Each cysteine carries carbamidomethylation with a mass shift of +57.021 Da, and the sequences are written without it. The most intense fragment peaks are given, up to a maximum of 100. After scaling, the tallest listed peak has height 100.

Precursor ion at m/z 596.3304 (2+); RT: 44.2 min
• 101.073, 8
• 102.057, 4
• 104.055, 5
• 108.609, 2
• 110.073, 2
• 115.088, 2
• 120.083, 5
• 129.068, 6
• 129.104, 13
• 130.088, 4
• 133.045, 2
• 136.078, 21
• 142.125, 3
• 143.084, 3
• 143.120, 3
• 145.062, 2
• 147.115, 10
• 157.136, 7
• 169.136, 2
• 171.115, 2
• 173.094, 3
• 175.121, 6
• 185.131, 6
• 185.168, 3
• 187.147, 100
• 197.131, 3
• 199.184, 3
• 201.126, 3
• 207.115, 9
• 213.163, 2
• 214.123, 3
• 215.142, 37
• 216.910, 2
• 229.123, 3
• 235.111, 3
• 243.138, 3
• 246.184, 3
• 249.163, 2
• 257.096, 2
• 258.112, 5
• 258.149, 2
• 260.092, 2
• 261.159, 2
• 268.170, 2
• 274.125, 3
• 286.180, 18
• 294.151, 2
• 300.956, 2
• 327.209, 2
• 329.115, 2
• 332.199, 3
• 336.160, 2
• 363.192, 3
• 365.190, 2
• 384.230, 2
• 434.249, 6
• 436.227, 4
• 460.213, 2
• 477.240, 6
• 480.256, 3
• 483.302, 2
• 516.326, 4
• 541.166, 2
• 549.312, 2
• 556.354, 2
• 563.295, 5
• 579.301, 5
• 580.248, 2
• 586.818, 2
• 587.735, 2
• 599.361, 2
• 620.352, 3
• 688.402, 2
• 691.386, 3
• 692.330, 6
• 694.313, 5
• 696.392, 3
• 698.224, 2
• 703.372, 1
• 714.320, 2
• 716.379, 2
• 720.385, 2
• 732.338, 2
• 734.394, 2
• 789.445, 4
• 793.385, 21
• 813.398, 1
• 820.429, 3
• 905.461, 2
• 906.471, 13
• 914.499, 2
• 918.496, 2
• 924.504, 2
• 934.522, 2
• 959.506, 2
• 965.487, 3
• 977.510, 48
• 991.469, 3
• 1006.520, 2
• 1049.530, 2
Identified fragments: 147.115 -> y1 +K; 246.184 -> y2 +V; 434.249 -> y4 +GM; 563.295 -> y5 +E; 793.385 -> y7 +TE; 906.471 -> y8 +L; 977.510 -> y9 +A; 215.142 -> b2 +TI; 286.180 -> b3 +A; 129.104 -> y1-18; 130.088 -> y1-17; 959.506 -> y9-18; 480.256 -> y9-18^2; 197.131 -> b2-18; 268.170 -> b3-18; 187.147 -> a2; 157.136 -> internal IA-28; 185.131 -> internal IA; 102.057 -> imm(E); 104.055 -> imm(M)
Candidate peptides: {"TIALTEEGMVK": "90%"}
Precursor mass error: +20.6 ppm; Bond coverage: 7 of 10; Source protein: Protein translocase subunit SecA (secA, A0AAW9JZ44); Neutral mass: 1190.646 Da; Stretches of unproven order: T1-I2, T5-E6, G8-M9
Probably co-isolated: AAMETAEELVK (2+, m/z 596.31): 143.084 -> b2; 274.125 -> b3; 789.445 -> y7; 918.496 -> y8; 1049.530 -> y9

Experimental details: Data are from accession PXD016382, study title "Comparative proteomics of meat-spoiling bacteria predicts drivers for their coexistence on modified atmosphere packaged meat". Experimental condition: material: bacterial cells; medium: meat simulation medium; time: exponential growth phase. Digestion was done with trypsin. Setup: Q Exactive HF-X, HCD.